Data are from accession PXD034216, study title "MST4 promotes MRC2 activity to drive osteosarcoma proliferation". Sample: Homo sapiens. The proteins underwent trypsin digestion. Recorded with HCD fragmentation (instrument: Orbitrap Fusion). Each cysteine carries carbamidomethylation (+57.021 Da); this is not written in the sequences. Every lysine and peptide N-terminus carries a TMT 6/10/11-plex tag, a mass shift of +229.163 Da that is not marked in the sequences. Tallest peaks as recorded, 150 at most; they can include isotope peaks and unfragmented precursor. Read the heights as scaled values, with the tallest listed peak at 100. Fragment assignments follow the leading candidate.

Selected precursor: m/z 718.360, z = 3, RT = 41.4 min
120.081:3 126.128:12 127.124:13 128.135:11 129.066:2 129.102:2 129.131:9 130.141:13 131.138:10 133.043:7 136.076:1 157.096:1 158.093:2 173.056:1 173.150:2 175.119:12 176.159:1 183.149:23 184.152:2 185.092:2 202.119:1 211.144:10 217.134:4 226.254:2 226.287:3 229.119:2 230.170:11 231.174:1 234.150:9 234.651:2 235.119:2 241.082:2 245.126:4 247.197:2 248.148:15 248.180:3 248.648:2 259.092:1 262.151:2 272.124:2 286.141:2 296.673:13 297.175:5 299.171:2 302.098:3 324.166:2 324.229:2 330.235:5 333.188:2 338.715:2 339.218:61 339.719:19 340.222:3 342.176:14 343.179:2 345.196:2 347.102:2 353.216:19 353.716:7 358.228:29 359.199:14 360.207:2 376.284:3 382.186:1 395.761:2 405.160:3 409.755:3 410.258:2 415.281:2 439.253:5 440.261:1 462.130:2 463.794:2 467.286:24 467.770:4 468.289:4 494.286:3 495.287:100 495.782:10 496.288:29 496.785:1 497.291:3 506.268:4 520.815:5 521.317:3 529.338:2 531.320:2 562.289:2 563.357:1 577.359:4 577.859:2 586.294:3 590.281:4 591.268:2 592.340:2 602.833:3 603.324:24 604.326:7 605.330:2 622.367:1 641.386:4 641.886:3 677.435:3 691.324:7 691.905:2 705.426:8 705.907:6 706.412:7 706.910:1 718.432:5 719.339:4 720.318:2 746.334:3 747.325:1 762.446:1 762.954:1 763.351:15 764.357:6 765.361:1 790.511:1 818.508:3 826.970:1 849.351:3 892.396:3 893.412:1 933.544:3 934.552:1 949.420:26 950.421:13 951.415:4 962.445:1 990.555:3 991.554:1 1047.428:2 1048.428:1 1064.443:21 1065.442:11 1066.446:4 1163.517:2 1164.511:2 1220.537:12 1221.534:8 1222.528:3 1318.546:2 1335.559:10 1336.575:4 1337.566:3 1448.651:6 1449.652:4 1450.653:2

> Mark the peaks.
m/z 175.119: y1 +R
m/z 262.151: y2 +S
m/z 359.199: y3 +P
m/z 506.268: y4 +F
m/z 603.324: y5 +P
m/z 763.351: y6 +C
m/z 382.186: y6++
m/z 892.396: y7 +E
m/z 949.420: y8 +G
m/z 1064.443: y9 +D
m/z 1163.517: y10 +V
m/z 1220.537: y11 +G
m/z 1335.559: y12 +D
m/z 1448.651: y13 +L
m/z 358.228: b1 +Q
m/z 495.287: b2 +H
m/z 248.148: b2++
m/z 592.340: b3 +P
m/z 296.673: b3++
m/z 705.426: b4 +L
m/z 353.216: b4++
m/z 818.508: b5 +L
m/z 409.755: b5++
m/z 933.544: b6 +D
m/z 990.555: b7 +G
m/z 495.782: b7++
m/z 602.833: b9++ +VD
m/z 158.093: y1-NH3
m/z 245.126: y2-NH3
m/z 342.176: y3-NH3
m/z 586.294: y5-NH3
m/z 746.334: y6-NH3
m/z 1047.428: y9-NH3
m/z 1318.546: y12-NH3
m/z 330.235: a1
m/z 467.286: a2
m/z 790.511: a5
m/z 129.102: internal-GV-CO
m/z 157.096: internal-GV
m/z 173.056: internal-DG
m/z 183.149: internal-PL-CO
m/z 185.092: internal-PS
m/z 211.144: internal-PL
m/z 229.119: internal-LD
m/z 235.119: internal-HP
m/z 272.124: internal-DGV
m/z 286.141: internal-LDG
m/z 302.098: internal-DGE
m/z 324.229: internal-PLL
m/z 347.102: internal-GEC
m/z 405.160: internal-CPF
m/z 439.253: internal-PLLD
m/z 462.130: internal-DGEC
m/z 120.081: imm. F
m/z 133.043: imm. C(cam)
m/z 230.170: whole tag
m/z 126.128: reporter ion
m/z 127.124: reporter ion
m/z 128.135: reporter ion
m/z 129.131: reporter ion
m/z 130.141: reporter ion
m/z 131.138: reporter ion
m/z 184.152: internal-PL-CO iso1
m/z 231.174: whole tag iso1
m/z 248.648: b2++ iso1
m/z 297.175: b3++ iso1
m/z 343.179: y3-NH3 iso1
m/z 353.716: b4++ iso1
m/z 410.258: b5++ iso1
m/z 440.261: internal-PLLD iso1
m/z 468.289: a2 iso1
m/z 496.288: b2 iso1
m/z 497.291: b2 iso2
m/z 604.326: y5 iso1
m/z 605.330: y5 iso2
m/z 764.357: y6 iso1
m/z 765.361: y6 iso2
m/z 934.552: b6 iso1
m/z 950.421: y8 iso1
m/z 991.554: b7 iso1
m/z 1048.428: y9-NH3 iso1
m/z 1065.442: y9 iso1
m/z 1066.446: y9 iso2
m/z 1164.511: y10 iso1
m/z 1221.534: y11 iso1
m/z 1222.528: y11 iso2
m/z 1449.652: y13 iso1
m/z 1450.653: y13 iso2

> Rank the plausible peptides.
{"QHPLLDGVDGECPFPSR": "99%"}